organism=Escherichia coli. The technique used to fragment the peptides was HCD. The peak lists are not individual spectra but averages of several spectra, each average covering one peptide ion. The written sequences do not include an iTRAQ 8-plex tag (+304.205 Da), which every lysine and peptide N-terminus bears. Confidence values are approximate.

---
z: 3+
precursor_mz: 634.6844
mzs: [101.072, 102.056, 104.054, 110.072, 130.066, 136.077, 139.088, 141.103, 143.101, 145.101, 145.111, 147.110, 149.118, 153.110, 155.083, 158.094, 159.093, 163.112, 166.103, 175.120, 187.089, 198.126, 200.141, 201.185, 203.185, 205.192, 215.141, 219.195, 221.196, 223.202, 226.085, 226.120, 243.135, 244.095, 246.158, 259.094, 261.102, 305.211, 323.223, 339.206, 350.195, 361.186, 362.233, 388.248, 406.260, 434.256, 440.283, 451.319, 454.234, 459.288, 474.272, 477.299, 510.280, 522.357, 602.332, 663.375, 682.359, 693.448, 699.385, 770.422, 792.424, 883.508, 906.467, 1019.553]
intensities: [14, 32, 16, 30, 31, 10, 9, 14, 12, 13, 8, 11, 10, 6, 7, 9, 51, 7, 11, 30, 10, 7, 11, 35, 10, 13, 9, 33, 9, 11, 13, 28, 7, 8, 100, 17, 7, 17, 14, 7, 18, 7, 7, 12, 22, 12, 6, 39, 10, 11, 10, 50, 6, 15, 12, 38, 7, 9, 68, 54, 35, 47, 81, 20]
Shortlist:
#1 TAWENIIAPQLDAR, 99%
Mods: only the fixed ones
Share of listed intensity explained: 62%
Backbone bonds with an ion: 13 of 13
From protein: Molybdenum cofactor biosynthesis protein B (moaB, P0AEZ9)
Residues: 145-158
Taxon: Escherichia coli
Order not fixed by the main ion series: none
Fragment matches: 101.072 (imm. Q), 102.056 (imm. E), 158.094 (y1-NH3), 159.093 (imm. W), 175.120 (y1), 198.126 (internal-PQ-CO), 226.085 (internal-EN-H2O), 226.120 (internal-PQ), 244.095 (internal-EN), 246.158 (y2), 305.211 (whole tag), 339.206 (internal-PQL), 350.195 (y6++), 361.186 (y3), 406.260 (b1), 454.234 (internal-PQLD), 459.288 (b2-H2O), 474.272 (y4), 477.299 (b2), 602.332 (y5), 663.375 (b3), 682.359 (y6-NH3), 699.385 (y6), 770.422 (y7), 792.424 (b4), 883.508 (y8), 906.467 (b5), 1019.553 (b6)